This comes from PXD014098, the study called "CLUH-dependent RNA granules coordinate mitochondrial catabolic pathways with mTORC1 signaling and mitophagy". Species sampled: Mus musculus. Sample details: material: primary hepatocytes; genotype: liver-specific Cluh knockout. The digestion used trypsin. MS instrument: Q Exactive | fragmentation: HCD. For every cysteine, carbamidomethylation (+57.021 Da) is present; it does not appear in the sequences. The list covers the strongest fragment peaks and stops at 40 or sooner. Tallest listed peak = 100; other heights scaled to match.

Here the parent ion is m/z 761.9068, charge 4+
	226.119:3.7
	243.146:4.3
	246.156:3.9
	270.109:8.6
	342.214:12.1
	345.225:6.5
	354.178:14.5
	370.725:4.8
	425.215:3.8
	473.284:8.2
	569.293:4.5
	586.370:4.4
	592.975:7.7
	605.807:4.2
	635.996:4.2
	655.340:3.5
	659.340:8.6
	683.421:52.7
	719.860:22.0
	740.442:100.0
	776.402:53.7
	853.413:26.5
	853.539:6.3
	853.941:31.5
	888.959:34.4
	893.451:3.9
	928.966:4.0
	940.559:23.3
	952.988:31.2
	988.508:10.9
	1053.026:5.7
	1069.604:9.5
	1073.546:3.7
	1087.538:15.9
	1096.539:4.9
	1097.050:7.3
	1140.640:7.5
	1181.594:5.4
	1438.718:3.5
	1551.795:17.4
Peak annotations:
- 246.156: y(2)
- 345.225: y(3)
- 473.284: y(4)
- 586.370: y(5)
- 683.421: y(6)
- 342.214: y(6)^2+
- 740.442: y(7)
- 370.725: y(7)^2+
- 940.559: y(9)
- 1069.604: y(10)
- 1140.640: y(11)
- 1073.546: b(11)
- 605.807: b(12)^2+
- 655.340: b(13)^2+
- 1438.718: b(14)
- 719.860: b(14)^2+
- 1551.795: b(15)
- 776.402: b(15)^2+
- 569.293: b(17)^3+
- 888.959: b(18)^2+
- 592.975: b(18)^3+
- 952.988: b(19)^2+
- 988.508: b(20)^2+
- 659.340: b(20)^3+
- 1053.026: b(21)^2+
- 1096.539: b(22)^2+
- 1181.594: b(24)^2+
- 1087.538: b(22)-H2O^2+
- 226.119: int PGA
- 354.178: int PGAQ
- 425.215: int PGAQA
- 1097.050: b(22)^2+ iso1
Candidate sequences: {"TALAM[+15.9949]GADRGIHVEIPGAQAESLGPLQVAR": "99%"}
PTMs: oxidation on M5; Theoretical neutral mass: 3043.5873 Da; Bond coverage: 17 of 29; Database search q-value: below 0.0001; Measured neutral mass: 3043.598 Da